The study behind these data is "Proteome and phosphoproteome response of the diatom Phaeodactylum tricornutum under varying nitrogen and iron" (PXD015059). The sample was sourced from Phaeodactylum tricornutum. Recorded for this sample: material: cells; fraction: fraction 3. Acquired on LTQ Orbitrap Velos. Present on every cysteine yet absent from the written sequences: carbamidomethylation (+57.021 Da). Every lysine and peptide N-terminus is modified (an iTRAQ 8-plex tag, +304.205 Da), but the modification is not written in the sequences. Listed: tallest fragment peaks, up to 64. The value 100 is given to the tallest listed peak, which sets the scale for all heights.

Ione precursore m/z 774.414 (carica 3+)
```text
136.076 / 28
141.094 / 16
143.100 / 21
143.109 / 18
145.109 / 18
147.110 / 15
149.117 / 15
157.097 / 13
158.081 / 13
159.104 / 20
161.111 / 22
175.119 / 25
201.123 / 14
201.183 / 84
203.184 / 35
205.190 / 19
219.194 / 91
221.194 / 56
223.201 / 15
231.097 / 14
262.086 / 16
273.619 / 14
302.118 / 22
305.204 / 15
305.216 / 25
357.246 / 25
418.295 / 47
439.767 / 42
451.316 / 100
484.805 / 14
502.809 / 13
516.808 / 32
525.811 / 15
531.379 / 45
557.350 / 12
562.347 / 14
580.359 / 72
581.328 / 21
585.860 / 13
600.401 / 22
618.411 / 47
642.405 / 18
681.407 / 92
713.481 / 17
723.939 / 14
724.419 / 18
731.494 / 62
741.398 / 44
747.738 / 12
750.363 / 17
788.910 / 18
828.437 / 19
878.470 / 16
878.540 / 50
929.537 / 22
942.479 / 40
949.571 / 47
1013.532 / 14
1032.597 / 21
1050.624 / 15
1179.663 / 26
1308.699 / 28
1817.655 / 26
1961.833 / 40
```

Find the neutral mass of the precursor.
Subtract 1.00728 from the m/z and multiply the result by 3: 2320.220 Da.

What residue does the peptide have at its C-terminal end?
Lysine, K.

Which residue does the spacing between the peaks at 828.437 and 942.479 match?
Observed difference: 114.042. Matching residue: asparagine (N). Residue mass: 114.043.

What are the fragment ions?
LS internal at 201.123 | TE internal at 231.097 | NM(ox) internal at 262.086 | cleaved tag at 305.216 | b1 at 418.295 | y1 at 451.316 | b2 at 531.379 | y2-H2O at 562.347 | y2 at 580.359 | b3-H2O at 600.401 | b3 at 618.411 | y3 at 681.407 | b4-H2O at 713.481 | b4 at 731.494 | y4 at 828.437 | b5 at 878.540 | y5 at 942.479 | b6 at 949.571 | y6 at 1013.532 | b7-H2O at 1032.597 | b7 at 1050.624 | b8 at 1179.663 | b9 at 1308.699

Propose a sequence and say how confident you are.
LLSLM(ox)ATEEANM(ox)TEK - high, 99%